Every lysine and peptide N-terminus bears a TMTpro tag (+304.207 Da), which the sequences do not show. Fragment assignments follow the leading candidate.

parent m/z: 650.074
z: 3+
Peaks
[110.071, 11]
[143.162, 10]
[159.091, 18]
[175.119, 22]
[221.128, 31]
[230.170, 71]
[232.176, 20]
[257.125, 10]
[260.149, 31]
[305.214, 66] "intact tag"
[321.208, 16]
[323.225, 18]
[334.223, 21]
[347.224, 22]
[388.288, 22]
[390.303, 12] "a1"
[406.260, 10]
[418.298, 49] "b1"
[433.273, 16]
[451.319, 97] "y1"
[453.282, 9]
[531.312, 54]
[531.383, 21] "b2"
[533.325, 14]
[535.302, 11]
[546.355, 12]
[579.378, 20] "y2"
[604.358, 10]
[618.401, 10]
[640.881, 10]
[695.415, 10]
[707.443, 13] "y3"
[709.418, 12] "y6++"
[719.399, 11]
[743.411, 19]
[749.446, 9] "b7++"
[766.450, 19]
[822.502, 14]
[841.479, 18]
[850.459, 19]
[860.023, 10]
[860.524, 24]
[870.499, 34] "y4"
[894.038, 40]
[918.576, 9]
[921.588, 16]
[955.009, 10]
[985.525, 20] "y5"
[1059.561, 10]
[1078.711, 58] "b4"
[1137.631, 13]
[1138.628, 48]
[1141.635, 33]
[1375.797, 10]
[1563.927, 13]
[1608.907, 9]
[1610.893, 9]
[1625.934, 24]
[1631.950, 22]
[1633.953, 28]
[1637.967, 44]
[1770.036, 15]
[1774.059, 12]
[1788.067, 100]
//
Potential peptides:
* LIKDYQQK | high, 99%
PTMs: only the fixed ones; Formula: C71[13C]21H153N15[15N]6O23; Calculated mass: 1947.1975 Da; Explained intensity: 28%; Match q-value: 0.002; Species: Mus musculus; Neutral mass: 1947.200 Da; Residues the ladder does not order: none

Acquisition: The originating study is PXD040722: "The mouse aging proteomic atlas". Sample source (organism): Mus musculus. Conditions of this sample: strain: C57BL/6J; genotype: wild type; mixed in run: ages 6, 15, 24 and 30 months. Proteins were subjected to digestion with trypsin. Which instrument? Orbitrap Fusion Lumos.